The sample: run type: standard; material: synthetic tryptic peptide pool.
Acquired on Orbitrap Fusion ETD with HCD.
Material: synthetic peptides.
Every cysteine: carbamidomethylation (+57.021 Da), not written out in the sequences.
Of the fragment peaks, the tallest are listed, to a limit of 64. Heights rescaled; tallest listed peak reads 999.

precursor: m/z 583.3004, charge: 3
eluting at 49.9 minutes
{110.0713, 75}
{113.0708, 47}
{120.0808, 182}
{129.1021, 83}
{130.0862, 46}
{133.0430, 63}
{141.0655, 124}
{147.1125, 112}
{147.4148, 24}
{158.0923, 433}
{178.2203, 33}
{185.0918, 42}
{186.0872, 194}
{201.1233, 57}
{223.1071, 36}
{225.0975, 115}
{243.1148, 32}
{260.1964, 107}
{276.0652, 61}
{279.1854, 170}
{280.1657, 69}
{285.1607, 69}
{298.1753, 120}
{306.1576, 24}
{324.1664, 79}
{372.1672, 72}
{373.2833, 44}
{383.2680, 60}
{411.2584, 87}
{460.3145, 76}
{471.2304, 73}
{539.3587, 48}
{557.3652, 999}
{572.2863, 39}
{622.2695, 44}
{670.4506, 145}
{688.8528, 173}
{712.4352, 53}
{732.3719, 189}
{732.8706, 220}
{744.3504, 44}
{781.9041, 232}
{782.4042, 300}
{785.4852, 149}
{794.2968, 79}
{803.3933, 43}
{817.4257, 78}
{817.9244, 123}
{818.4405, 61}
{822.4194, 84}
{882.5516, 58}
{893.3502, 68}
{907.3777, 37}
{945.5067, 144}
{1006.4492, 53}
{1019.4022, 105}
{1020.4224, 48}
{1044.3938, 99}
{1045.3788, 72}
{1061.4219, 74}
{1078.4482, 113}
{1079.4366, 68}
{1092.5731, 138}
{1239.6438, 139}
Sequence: NAVSHFFCDIPSLLK
Match confidence: secure
Mods: only the fixed ones
Molecular formula: C80H122N20O22S
Share of listed intensity explained: 82%
Observed mass: 1746.879 Da
Order taken from the database: none
Peaks accounted for:
* 110.0713 = immonium H
* 120.0808 = immonium F
* 129.1021 = y1-H2O
* 130.0862 = y1-NH3
* 133.0430 = immonium C(cam)
* 147.1125 = y1
* 158.0923 = a2
* 185.0918 = PS internal
* 186.0872 = b2
* 201.1233 = SL internal
* 225.0975 = SH internal
* 260.1964 = y2
* 276.0652 = CD internal
* 279.1854 = y5²⁺
* 280.1657 = IPS-H2O internal
* 285.1607 = b3
* 298.1753 = IPS internal
* 306.1576 = VSH-H2O internal
* 324.1664 = VSH internal
* 372.1672 = SHF internal
* 373.2833 = y3
* 411.2584 = IPSL internal
* 460.3145 = y4
* 471.2304 = VSHF internal
* 539.3587 = y5-H2O
* 557.3652 = y5
* 670.4506 = y6
* 688.8528 = y11²⁺
* 732.3719 = y12²⁺
* 732.8706 = y12²⁺ iso1
* 781.9041 = y13²⁺
* 782.4042 = y13²⁺ iso1
* 785.4852 = y7
* 803.3933 = b7
* 817.4257 = y14²⁺
* 817.9244 = y14²⁺ iso1
* 945.5067 = y8
* 1061.4219 = b9-NH3
* 1078.4482 = b9
* 1079.4366 = b9 iso1
* 1092.5731 = y9
* 1239.6438 = y10